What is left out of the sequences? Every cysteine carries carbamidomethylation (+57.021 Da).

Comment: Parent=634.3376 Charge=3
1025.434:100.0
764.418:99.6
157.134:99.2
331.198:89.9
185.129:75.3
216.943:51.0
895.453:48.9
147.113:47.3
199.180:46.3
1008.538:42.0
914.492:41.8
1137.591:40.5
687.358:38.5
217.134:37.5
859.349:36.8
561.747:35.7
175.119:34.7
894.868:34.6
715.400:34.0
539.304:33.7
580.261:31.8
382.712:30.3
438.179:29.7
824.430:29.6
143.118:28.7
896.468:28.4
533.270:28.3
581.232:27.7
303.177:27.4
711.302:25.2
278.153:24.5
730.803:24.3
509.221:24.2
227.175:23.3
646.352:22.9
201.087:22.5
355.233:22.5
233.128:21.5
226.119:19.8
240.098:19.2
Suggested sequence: [+42.0106]-AQERPSLALEPQHVQR
Probability: 0.90
Next best: nothing close
Molecular formula: C81H133N27O26 | Precursor mass error: -0.3 ppm | Share of listed intensity explained: 24% | Cleavages seen: 7 of 15 | Protein: Cytidine deaminase (CDA, A0AAA9TAP6) | Species: Bos taurus
Ion assignments:
175.119  y1
303.177  y2
382.712  y6++
539.304  y4
764.418  y6
824.430  b7
895.453  b8
1008.538  b9
1137.591  b10
Likely interfering peptide: LLQAQGVEVPSK (2+, m/z 634.86): y1 147.113, b2 227.175, y3 331.198, b3 355.233, y7 715.400, y9 914.492

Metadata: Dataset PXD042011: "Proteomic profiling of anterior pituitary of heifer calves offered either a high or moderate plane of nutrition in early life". In terms of species, the sample is from Bos taurus. Recorded for this sample: material: anterior pituitary; time: 21 weeks of age. Protein cleavage by trypsin. Instrument: Q Exactive HF (fragmentation by HCD).